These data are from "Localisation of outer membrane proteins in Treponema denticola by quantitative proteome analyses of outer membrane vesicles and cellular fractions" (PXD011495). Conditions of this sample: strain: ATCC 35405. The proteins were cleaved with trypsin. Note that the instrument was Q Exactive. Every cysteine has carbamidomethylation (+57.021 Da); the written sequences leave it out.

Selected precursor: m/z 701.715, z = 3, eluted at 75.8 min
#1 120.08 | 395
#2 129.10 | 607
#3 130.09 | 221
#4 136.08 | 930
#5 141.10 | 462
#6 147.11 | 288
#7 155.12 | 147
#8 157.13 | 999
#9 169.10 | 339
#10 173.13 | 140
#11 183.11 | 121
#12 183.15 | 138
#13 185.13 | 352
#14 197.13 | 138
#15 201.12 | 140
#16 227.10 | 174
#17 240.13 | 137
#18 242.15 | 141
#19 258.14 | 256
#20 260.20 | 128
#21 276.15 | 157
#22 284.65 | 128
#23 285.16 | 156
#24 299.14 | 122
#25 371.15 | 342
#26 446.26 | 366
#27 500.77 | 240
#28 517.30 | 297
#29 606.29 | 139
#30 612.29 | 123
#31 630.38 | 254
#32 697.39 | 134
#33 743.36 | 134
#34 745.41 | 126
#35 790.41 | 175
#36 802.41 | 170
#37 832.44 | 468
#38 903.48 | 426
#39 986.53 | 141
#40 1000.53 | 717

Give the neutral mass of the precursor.
2102.123 Da, calculated as (m/z − 1.00728) × 3.

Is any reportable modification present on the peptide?
No modification to report.

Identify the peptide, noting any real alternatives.
AIGDGKFTITVPASDLAGLEK
Probability: 99%

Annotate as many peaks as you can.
{"120.08": "imm(F)", "129.10": "y1-H2O", "130.09": "y1-NH3", "141.10": "PA-CO internal", "147.11": "y1", "157.13": "a2", "169.10": "PA internal", "173.13": "TV-CO internal", "183.11": "TV-H2O internal", "185.13": "b2", "197.13": "VP internal", "201.12": "TV internal", "242.15": "b3", "258.14": "y2-H2O", "276.15": "y2", "371.15": "PASD internal", "446.26": "y4", "500.77": "y10(2+)", "517.30": "y5", "630.38": "y6", "745.41": "y7", "790.41": "b8", "832.44": "y8", "986.53": "b10-H2O", "1000.53": "y10"}

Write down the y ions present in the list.
y1, y2, y4, y5, y6, y7, y8 and y10.

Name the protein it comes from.
Lipoprotein, putative (TDE_1072, Q73NT0), residues 823 to 843.

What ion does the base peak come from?
At m/z 157.13 the ion is a2, which denotes the first 2 residues (AI), charge 1+, minus CO.